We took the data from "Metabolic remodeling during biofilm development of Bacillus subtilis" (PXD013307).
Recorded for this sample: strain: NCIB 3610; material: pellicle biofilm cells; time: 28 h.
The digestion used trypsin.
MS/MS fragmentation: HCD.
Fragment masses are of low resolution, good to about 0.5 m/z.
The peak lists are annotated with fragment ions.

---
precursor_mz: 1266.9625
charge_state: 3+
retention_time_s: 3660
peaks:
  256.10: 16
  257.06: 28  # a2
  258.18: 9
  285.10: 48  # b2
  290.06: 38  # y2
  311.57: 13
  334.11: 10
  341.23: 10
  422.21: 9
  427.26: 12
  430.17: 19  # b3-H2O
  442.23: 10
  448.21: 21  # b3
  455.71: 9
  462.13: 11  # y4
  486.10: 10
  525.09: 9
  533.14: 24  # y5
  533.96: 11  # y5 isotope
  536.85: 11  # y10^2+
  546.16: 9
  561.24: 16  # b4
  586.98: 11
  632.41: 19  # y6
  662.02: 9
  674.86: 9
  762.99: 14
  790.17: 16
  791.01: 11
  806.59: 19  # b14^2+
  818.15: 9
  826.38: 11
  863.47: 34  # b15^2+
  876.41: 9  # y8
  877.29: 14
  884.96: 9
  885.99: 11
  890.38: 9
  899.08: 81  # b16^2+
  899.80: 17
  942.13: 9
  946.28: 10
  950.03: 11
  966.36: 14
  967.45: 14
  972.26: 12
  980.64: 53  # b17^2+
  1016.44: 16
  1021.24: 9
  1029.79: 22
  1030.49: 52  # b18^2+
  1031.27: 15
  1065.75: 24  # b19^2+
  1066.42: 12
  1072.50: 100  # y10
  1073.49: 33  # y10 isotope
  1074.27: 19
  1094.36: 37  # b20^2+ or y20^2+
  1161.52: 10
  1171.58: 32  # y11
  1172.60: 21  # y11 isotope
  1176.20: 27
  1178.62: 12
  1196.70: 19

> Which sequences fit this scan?
1. HFYINDRPVGELGLNAYVAGYYDVPVLMVAGDDR | 99%

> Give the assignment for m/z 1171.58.
Identity of m/z 1171.58: y11 - the last 11 residues (VPVLMVAGDDR), charge 1+.

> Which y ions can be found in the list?
y2, y4, y5, y6, y8, y10 and y11.

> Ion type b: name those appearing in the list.
b2, b3, b4, b14, b15, b16, b17, b18 and b19.